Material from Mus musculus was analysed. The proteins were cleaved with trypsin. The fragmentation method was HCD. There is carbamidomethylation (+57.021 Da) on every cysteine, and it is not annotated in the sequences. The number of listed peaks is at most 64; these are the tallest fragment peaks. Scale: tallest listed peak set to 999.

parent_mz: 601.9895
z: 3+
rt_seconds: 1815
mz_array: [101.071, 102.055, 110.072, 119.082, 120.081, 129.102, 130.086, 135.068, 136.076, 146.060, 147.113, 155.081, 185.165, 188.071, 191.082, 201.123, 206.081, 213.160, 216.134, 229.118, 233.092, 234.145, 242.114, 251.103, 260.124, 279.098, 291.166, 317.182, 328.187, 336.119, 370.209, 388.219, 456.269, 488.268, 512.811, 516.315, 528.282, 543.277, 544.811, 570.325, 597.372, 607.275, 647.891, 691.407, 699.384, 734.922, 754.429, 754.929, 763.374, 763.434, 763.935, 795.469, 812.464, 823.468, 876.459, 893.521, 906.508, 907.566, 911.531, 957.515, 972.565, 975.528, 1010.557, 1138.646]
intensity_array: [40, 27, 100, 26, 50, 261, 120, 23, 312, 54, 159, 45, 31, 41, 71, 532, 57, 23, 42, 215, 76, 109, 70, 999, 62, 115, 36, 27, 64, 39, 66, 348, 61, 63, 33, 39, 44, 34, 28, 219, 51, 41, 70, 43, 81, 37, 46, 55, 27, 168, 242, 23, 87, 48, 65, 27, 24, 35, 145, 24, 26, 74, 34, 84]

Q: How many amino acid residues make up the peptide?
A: 16 residues.

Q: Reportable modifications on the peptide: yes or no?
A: Modifications to report: none.

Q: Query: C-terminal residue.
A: Lysine, K.

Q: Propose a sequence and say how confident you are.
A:
  DYGSSPLHRFKKPGSK | high

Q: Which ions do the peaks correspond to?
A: 147.113 [y1 +K]; 234.145 [y2 +S]; 291.166 [y3 +G]; 388.219 [y4 +P]; 516.315 [y5 +K]; 647.891 [y11++]; 691.407 [y12++ +S]; 734.922 [y13++ +S]; 763.434 [y14++ +G]; 279.098 [b2 +DY]; 336.119 [b3 +G]; 129.102 [y1-H2O]; 130.086 [y1-NH3]; 216.134 [y2-H2O]; 370.209 [y4-H2O]; 754.429 [y14-H2O++]; 251.103 [a2]; 155.081 [int. PG]; 242.114 [int. PGS]; 110.072 [imm H]; 120.081 [imm F]; 136.076 [imm Y]; 754.929 [y14-H2O++ isotope]; 763.935 [y14++ isotope]

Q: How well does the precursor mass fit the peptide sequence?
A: The deviation from the calculated m/z of 601.9882 is +2.2 ppm.

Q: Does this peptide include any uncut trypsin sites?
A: The count is 2, after R9 and K11.

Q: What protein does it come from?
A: Polypyrimidine tract-binding protein 1 (Ptbp1, P17225), residues 453 to 468.